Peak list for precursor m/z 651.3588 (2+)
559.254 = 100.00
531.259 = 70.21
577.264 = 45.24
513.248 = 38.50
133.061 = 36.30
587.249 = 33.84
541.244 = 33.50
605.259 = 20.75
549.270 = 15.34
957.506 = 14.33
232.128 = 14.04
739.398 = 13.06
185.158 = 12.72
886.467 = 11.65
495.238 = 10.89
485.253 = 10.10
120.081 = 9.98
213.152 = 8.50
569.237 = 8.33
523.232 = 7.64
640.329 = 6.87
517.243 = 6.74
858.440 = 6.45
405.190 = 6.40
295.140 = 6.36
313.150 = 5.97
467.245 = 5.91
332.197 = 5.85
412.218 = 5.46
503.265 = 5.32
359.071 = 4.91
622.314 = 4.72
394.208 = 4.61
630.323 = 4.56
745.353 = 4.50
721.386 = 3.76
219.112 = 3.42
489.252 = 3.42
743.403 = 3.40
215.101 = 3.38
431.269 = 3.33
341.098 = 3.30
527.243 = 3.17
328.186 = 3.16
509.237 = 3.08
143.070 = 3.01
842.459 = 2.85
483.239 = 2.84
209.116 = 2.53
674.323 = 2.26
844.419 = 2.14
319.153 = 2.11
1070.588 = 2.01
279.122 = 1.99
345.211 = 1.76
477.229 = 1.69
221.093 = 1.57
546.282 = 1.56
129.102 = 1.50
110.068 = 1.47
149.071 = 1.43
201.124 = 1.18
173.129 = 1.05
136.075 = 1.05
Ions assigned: y1 133.061 | y2 232.128 | y3 345.211 | b3 328.186 | b6 640.329 | b7 739.398 | b8 886.467 | b9 957.506 | b10 1070.588 | y2-NH3 215.101 | b6-H2O 622.314 | b7-H2O 721.386 | Imm-F 120.081
ID: VLDPNTVFALVN (confidence 99%)
Molecular formula: C60H96N14O18
Error: +0.3 ppm
Bonds covered: 7 of 11
Neutral mass: 1300.703 Da
Order not shown by the fragments: V1-D3, P4-T6

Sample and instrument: Protein cleavage by trypsin.